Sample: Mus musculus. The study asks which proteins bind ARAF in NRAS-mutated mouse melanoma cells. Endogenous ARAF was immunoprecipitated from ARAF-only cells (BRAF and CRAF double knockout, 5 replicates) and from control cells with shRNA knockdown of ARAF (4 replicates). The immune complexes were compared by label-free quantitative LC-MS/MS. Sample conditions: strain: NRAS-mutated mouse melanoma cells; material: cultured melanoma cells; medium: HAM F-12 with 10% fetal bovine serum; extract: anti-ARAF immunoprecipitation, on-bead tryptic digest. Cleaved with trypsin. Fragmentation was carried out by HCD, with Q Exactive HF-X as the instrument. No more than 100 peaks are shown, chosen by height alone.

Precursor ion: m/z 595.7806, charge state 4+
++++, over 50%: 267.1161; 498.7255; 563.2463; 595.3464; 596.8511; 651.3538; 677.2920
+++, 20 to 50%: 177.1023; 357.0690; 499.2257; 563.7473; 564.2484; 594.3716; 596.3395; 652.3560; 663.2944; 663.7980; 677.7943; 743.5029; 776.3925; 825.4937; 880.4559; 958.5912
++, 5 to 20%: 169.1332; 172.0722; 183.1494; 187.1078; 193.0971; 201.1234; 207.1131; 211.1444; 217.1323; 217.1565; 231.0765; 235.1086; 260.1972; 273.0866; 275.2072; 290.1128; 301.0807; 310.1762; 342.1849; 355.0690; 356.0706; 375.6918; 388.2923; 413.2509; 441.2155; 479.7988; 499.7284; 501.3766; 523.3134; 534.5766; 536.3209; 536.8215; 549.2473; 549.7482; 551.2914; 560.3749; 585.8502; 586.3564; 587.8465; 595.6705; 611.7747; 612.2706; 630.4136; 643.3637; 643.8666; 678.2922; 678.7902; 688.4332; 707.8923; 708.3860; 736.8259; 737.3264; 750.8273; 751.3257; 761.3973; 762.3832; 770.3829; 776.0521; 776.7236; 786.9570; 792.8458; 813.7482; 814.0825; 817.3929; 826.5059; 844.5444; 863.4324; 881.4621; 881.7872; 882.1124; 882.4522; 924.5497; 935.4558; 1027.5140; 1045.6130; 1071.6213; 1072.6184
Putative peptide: RRGHNEMDEPMFTQPLMYK
Match probability: 99%
Modified residues: none
Elemental formula: C102H158N30O30S3
Calculated monoisotopic mass: 2379.0922 Da
Precursor error: +0.4 ppm
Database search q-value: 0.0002
Protein's organism: Mus musculus
Measured neutral mass: 2379.093 Da
Order not fixed by the main ion series: R1-E6, M7-D8, P15-L16, Y18-K19
Peak annotations: 310.1762 = y2, 342.1849 = PLM internal, 375.6918 = b6++, 441.2155 = y3, 498.7255 = b8++, 499.2257 = b8++ isotope, 499.7284 = b8++ 2nd isotope, 534.5766 = b13+++, 563.2463 = b9++, 563.7473 = b9++ isotope, 564.2484 = b9++ 2nd isotope, 611.7747 = b10++, 612.2706 = b10++ isotope, 651.3538 = y5, 652.3560 = y5 isotope, 677.2920 = b11++, 677.7943 = b11++ isotope, 678.2922 = b11++ 2nd isotope, 678.7902 = b11++ 3rd isotope, 750.8273 = b12++, 751.3257 = b12++ isotope, 762.3832 = y6-NH3, 792.8458 = b13-NH3++, 863.4324 = y7-NH3, 880.4559 = y7, 881.4621 = y7 isotope